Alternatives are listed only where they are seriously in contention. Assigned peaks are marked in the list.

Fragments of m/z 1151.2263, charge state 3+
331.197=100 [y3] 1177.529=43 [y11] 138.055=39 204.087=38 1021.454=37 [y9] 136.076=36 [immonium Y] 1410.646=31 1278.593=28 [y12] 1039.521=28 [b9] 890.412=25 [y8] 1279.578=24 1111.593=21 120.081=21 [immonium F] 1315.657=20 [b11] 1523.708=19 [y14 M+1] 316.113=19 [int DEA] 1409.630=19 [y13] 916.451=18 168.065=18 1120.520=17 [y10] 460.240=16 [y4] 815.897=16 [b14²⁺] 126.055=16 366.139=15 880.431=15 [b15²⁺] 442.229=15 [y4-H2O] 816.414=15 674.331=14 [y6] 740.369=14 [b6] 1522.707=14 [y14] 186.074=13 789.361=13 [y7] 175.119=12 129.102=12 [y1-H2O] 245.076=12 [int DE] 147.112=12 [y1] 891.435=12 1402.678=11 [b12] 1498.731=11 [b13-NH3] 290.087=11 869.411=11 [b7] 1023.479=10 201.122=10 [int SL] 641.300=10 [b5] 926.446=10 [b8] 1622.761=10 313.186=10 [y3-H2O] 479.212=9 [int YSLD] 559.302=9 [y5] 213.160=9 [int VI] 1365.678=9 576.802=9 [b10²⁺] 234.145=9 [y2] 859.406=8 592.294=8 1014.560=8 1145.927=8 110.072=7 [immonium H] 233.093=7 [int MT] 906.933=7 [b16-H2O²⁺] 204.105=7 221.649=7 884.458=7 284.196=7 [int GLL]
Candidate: LENHFVEGLLYSLDEAVIMTGVMTDDVEPSK - 99%
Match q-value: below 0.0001 | Source protein: Delta(24)-sterol reductase (Dhcr24, Q8VCH6) | Protein's organism: Mus musculus | Precursor neutral mass: 3450.657 Da | Residues the ladder does not order: L1-F5, L13-D14, A16-V17

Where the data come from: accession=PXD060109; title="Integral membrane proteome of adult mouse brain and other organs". The specimen is from Mus musculus. Experimental condition: genotype: wild type; material: lung; extract: integral membrane fraction (carbonate-extracted); time: adult. Proteins were cut into peptides with trypsin.